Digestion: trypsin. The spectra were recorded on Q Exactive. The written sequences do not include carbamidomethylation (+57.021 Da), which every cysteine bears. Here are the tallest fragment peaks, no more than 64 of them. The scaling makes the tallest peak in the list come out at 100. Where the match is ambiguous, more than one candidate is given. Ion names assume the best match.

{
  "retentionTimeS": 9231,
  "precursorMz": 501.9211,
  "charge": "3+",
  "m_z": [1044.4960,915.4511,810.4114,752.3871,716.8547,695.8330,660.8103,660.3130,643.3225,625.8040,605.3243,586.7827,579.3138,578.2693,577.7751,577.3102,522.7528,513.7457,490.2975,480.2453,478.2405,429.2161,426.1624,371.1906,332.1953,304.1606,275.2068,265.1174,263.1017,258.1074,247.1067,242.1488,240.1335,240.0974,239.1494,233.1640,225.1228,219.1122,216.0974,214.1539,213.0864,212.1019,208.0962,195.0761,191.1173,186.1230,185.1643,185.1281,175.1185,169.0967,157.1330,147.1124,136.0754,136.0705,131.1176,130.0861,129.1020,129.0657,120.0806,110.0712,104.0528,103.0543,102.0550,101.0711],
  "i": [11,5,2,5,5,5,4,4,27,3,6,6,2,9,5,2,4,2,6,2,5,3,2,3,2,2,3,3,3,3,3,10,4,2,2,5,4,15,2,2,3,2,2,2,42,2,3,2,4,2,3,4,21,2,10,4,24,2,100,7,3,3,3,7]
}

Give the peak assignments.
immonium F = 120.08, a2 = 191.12, y10++ = 643.32, y1-H2O = 129.10, immonium Y = 136.08, b2 = 219.11, y8 = 1044.50, int(LQ) = 242.15, y9-NH3++ = 578.27, immonium Q = 101.07, y5 = 605.32, y4 = 490.30, y9++ = 586.78, y11++ = 716.85, y6 = 752.39, y9-H2O++ = 577.78, y11+++ = 478.24, y7 = 915.45, y1-NH3 = 130.09, y1 = 147.11, y8++ = 522.75, int(QE) = 258.11, immonium E = 102.06, int(LQE) = 371.19, int(FD) = 263.10, y2 = 275.21, y10+++ = 429.22, int(QE-H2O) = 240.10, int(SQ) = 216.10, int(LQ-CO) = 214.15, int(YFD) = 426.16, y8-H2O++ = 513.75, b3 = 332.20

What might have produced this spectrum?
* AFLQEYFDSQKK - very high